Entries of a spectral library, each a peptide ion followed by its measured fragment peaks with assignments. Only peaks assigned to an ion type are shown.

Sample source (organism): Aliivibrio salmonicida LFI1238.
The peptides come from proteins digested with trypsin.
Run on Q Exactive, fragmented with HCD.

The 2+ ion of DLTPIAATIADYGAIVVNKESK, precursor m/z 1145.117
183.149	89.9 "internal-PI-CO"
199.107	9.4 "internal-TP"
201.123	55.4 "a2"
211.144	61.5 "internal-PI"
229.118	50.2 "b2"
234.145	16.8 "y2"
243.145	11.6 "internal-NK"
282.181	100.0 "internal-PIA"
294.181	13.3 "internal-LTP-H2O"
312.155	18.2 "b3-H2O"
312.191	16.3 "internal-LTP"
330.165	35.2 "b3"
345.176	19.2 "y3-H2O"
353.218	44.3 "internal-PIAA"
363.187	15.3 "y3"
372.187	8.9 "internal-NKE"
383.228	15.2 "internal-TPIA"
409.208	12.9 "b4-H2O"
454.266	30.8 "internal-PIAAT"
491.282	22.0 "y4"
540.303	11.7 "b5"
567.351	10.2 "internal-PIAATI"
588.297	9.5 "y5-NH3"
593.328	12.9 "b6-H2O"
605.325	55.5 "y5"
611.340	14.9 "b6"
664.361	14.1 "b7-H2O"
682.376	17.1 "b7"
704.393	51.1 "y6"
765.413	20.0 "b8-H2O"
783.424	11.5 "b8"
803.462	44.7 "y7"
875.471	10.0 "y17++"
916.547	17.0 "y8"
980.539	23.7 "y19++"
981.042	34.4 "y19++ iso1"
987.581	13.3 "y9"
1044.607	37.4 "y10"
1207.667	54.7 "y11"
1322.695	48.5 "y12"
1376.714	9.6 "y13-NH3"
1393.732	84.6 "y13"
1506.817	35.0 "y14"
1607.866	49.7 "y15"
1678.901	34.8 "y16"
1749.937	26.5 "y17"
1750.941	31.2 "y17 iso1"
1960.073	15.3 "y19"
Conf.: 0.99

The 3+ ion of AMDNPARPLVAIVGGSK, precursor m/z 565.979
129.102	20.8 "y1-H2O"
130.086	11.7 "y1-NH3"
147.113	19.2 "y1"
175.090	100.0 "a2"
202.082	7.2 "internal-GGS"
203.085	32.4 "b2"
216.134	8.3 "y2-H2O"
230.077	9.0 "internal-DN"
234.145	23.3 "y2"
247.075	14.0 "internal-MD"
272.160	8.2 "y6-NH3++"
291.166	18.3 "y3"
301.151	9.0 "internal-VGGS"
318.112	12.6 "b3"
325.198	9.3 "internal-PAR"
330.177	6.1 "y4-H2O"
348.187	61.0 "y4"
370.162	6.7 "b7-NH3++"
447.256	40.1 "y5"
560.341	15.6 "y6"
584.364	7.4 "y12++"
631.376	25.0 "y7"
632.890	76.6 "y13++"
681.403	5.8 "y14-NH3++"
689.911	42.3 "y14++"
713.420	8.1 "y8-NH3"
730.447	9.8 "y8"
738.913	9.6 "y15-NH3++"
747.425	89.2 "y15++"
812.943	8.4 "y16++"
940.582	14.2 "y10"
Conf.: 0.99